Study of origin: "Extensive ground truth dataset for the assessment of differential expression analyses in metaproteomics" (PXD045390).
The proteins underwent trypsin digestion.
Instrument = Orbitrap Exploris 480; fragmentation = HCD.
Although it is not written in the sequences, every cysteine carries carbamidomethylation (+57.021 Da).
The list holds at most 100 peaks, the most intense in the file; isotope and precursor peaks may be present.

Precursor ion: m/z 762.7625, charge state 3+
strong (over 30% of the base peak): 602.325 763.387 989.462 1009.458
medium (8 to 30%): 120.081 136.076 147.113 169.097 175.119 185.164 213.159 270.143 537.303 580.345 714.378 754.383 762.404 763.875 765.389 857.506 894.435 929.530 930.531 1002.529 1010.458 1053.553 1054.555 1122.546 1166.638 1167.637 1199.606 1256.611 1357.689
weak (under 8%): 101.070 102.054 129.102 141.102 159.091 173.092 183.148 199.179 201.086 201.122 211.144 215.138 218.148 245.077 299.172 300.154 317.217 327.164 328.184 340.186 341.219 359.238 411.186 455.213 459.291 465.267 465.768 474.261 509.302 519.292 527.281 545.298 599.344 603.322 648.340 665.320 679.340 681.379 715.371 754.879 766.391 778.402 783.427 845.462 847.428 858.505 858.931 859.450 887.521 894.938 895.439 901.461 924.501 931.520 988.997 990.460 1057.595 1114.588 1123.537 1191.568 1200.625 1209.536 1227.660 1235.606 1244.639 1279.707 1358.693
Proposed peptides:
* APALNLPPLDGANLPALTDTAIK (90%)
Elemental formula: C103H172N26O32
Error: +1.1 ppm
Intensity explained: 12%
Bonds covered: 6 of 22
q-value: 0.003
Measured neutral mass: 2285.266 Da
Peak identities: y1-H2O = 129.102; a2 = 141.102; y1 = 147.113; b2 = 169.097; y9++ = 465.267; y9++ M+1 = 465.768; b6 = 580.345; y17-NH3++ = 845.462; b9 = 887.521; y9 = 929.530; y9 M+1 = 930.531; b13 = 1244.639
Likely interfering peptide: SKGNVIDPLELIDEYGADALR, charge 3, m/z 763.39; its peaks: y1 = 175.119; y3 = 359.238; y6 = 602.325; b7 = 714.378; y7 = 765.389; y8 = 894.435; y9 = 1009.458; b10 = 1053.553; y10 = 1122.546; b11 = 1166.638